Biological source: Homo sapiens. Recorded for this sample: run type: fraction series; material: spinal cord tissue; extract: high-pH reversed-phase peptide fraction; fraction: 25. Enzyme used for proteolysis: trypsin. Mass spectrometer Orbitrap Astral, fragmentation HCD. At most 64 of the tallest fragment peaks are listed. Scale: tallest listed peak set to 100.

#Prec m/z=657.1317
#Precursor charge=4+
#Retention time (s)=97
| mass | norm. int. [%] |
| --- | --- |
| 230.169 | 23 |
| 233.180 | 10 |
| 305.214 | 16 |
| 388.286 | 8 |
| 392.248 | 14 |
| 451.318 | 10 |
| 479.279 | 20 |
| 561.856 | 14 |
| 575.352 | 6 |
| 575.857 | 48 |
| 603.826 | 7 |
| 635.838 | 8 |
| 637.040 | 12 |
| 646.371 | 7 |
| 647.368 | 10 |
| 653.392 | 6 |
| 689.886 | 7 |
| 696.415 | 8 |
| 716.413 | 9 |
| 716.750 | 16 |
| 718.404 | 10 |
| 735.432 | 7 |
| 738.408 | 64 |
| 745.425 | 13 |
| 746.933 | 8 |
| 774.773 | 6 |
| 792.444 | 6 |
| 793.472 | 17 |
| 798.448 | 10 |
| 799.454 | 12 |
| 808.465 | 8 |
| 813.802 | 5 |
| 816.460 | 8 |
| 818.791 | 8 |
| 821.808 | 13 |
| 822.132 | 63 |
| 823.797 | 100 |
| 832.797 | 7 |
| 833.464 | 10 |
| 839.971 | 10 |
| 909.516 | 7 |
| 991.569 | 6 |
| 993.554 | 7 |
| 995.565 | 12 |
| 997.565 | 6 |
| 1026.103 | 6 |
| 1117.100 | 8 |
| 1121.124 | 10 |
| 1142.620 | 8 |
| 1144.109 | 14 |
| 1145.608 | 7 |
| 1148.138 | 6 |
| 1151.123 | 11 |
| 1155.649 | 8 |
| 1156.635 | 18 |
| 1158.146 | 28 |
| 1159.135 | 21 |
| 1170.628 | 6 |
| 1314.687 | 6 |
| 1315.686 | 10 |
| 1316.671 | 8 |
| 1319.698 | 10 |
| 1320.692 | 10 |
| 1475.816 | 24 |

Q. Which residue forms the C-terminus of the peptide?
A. Lysine, K.

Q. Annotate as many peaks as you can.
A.
y1 +K[TMTpro]: 451.318
y4 +SSA: 696.415
y5 +P: 793.472
y11(2+): 689.886
y12 +P: 1475.816
y12(2+): 738.408
y16(3+): 716.413
y17(3+) +S: 745.425
b1 +[TMTpro]-S: 392.248
b2 +S: 479.279
b4 +PA: 647.368
b5 +A: 718.404
b6(2+) +K[TMTpro]: 575.857
b10(2+): 746.933
whole tag: 305.214
y16(3+) isotope: 716.750

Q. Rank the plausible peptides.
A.
1. [TMTpro]-SSPAAK[TMTpro]PGSTPSRPSSAK[TMTpro], confident, 99%

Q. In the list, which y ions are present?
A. y1, y4, y5, y11, y12, y16 and y17.

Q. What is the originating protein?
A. Microtubule-associated protein RP/EB family member 2 (MAPRE2, Q15555), residues 208 to 225.